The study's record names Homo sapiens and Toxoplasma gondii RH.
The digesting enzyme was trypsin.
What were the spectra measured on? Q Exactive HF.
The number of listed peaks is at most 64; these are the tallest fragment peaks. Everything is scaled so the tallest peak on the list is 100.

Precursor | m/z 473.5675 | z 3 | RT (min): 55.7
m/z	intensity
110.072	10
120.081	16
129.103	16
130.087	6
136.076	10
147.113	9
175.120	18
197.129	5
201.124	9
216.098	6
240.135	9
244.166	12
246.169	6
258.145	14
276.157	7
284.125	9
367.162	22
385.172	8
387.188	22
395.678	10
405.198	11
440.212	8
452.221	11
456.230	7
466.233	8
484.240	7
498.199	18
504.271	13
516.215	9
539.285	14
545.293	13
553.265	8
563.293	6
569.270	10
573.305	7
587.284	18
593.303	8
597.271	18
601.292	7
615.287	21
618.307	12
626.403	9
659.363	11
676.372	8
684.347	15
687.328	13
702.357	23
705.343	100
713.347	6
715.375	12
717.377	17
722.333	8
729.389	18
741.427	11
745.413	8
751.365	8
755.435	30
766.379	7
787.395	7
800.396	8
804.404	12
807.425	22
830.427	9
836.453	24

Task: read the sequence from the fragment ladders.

A neutral mass of 1417.681 Da follows from the precursor at m/z 473.5675 with charge 3+.

With water plus a proton (19.018) as the starting point, the y ladder from the C-terminus reads:
y1 147.113: +128.095 = K
y2 276.157: +129.044 = E
y3 405.198: +129.041 = E
y4 504.271: +99.073 = V
y5 618.307: +114.036 = N
y6 705.343: +87.036 = S
y7 804.404: +99.061 = V
Intact peptide (MH+) less the final y ion: 614.28 = an unread stretch

Here is the b series, read from the N-terminus and starting from a proton (1.007):
b ion 516.215: +515.208 = an unread stretch
b ion 615.287: +99.072 = V

The steps fix [gap 515.208]VVSNVEEK, where a mass stands for residues that they leave open.

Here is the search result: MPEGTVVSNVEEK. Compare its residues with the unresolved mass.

Gap 515.208 -> MPEGT (515.205)
The whole peptide comes to 1417.676 Da, against 1417.681 measured.

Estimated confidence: firm, 99%
Peak identities: 147.113: y_1+; 276.157: y_2+; 405.198: y_3+; 504.271: y_4+; 618.307: y_5+; 705.343: y_6+; 804.404: y_7+; 516.215: b_5+; 615.287: b_6+; 129.103: y_1-H2O+; 130.087: y_1-NH3+; 258.145: y_2-H2O+; 387.188: y_3-H2O+; 601.292: y_5-NH3+; 687.328: y_6-H2O+; 787.395: y_7-NH3+; 587.284: y_11-NH3++; 498.199: b_5-H2O+; 597.271: b_6-H2O+; 284.125: PEG internal; 385.172: PEGT internal; 484.240: PEGTV internal